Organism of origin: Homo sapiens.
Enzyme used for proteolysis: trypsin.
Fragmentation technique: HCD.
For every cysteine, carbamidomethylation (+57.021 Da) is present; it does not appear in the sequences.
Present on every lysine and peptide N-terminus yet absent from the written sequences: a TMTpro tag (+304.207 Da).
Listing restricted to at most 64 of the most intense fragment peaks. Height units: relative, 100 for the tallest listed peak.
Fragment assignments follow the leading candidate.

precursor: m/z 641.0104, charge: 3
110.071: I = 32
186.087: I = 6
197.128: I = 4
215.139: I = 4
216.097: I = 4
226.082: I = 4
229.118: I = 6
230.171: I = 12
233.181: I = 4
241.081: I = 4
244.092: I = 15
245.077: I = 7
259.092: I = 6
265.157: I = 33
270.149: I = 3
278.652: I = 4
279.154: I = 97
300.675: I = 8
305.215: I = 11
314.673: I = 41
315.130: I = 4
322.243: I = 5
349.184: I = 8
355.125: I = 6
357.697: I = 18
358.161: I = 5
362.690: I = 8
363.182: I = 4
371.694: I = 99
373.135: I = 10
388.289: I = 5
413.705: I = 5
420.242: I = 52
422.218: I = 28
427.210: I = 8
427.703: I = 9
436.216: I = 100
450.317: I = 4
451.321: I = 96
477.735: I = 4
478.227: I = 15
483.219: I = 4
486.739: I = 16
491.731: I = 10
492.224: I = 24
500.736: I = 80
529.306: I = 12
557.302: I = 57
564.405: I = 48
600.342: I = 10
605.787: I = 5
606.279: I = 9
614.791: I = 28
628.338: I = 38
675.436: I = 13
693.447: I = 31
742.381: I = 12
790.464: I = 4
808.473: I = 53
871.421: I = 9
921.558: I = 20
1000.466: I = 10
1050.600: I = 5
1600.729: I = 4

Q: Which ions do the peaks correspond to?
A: 451.32 [y1+] | 564.41 [y2+] | 693.45 [y3+] | 808.47 [y4+] | 921.56 [y5+] | 1050.60 [y6+] | 420.24 [b1+] | 557.30 [b2+] | 279.15 [b2++] | 628.34 [b3+] | 314.67 [b3++] | 742.38 [b4+] | 371.69 [b4++] | 871.42 [b5+] | 436.22 [b5++] | 1000.47 [b6+] | 500.74 [b6++] | 614.79 [b8++] | 675.44 [y3-H2O+] | 790.46 [y4-H2O+] | 270.15 [b2-H2O++] | 362.69 [b4-H2O++] | 363.18 [b4-NH3++] | 427.21 [b5-H2O++] | 427.70 [b5-NH3++] | 491.73 [b6-H2O++] | 492.22 [b6-NH3++] | 605.79 [b8-H2O++] | 606.28 [b8-NH3++] | 529.31 [a2+] | 600.34 [a3+] | 186.09 [internal AN] | 216.10 [internal NE-CO] | 226.08 [internal NE-H2O] | 229.12 [internal LD] | 241.08 [internal EE-H2O] | 244.09 [internal NE] | 245.08 [internal DE] | 259.09 [internal EE] | 315.13 [internal ANE] | 355.13 [internal NEE-H2O] | 358.16 [internal ELD] | 373.14 [internal NEE] | 110.07 [Imm-H] | 305.22 [tag ion]

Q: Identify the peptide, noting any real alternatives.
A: DHANEELDELK (0.99)

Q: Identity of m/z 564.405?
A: m/z 564.405 is identified as y2+, representing the last 2 residues (LK), charge 1+.